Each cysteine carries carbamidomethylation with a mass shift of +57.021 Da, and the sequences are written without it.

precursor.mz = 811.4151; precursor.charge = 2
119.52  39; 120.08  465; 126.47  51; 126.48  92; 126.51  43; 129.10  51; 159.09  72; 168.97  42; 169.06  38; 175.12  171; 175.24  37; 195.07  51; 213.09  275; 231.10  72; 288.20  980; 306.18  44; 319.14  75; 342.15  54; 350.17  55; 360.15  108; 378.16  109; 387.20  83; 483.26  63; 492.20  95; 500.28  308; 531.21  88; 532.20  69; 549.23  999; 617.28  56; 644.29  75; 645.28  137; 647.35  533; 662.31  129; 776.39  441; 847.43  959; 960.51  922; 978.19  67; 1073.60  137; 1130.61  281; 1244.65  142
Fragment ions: y1 +R (175.12) | y2 +I (288.20) | y4 +PD (500.28) | y5 +F (647.35) | y6 +E (776.39) | y7 +A (847.43) | y8 +L (960.51) | y9 +L (1073.60) | y10 +G (1130.61) | y11 +N (1244.65) | b2 +(+42.01)-ST (231.10) | b3 +F (378.16) | b4 +N (492.20) | b5 +G (549.23) | b6 +L (662.31) | y4-17 (483.26) | b2-18 (213.09) | b3-18 (360.15) | b5-18 (531.21) | b5-17 (532.20) | b6-18 (644.29) | b6-17 (645.28) | a3 (350.17) | FNG internal (319.14) | imm(F) (120.08)
First choice: (+42.01)-STFNGLLAEFPDIR
Reliability: 99%
Not ruled out: none close
Calculated mass: 1620.8148 Da | Precursor mass error: +0.5 ppm | Share of listed intensity explained: 90% | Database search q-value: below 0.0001 | Protein: Protein artemis (SMACR_06991, A0A8S8ZH87) | Residues: 2-15 | Organism: Sordaria macrospora | Precursor neutral mass: 1620.816 Da | Order not shown by the fragments: S1-T2, P11-D12

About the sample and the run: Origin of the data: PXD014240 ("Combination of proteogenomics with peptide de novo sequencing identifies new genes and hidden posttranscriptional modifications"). Species sampled: Sordaria macrospora. Conditions of this sample: strain: R19027 (wild type); genotype: wild type; genome: PRJNA391581; material: mycelium; time: 7 days; medium: BMM liquid medium; method: trypsin digestion, pH 8. enzyme=trypsin.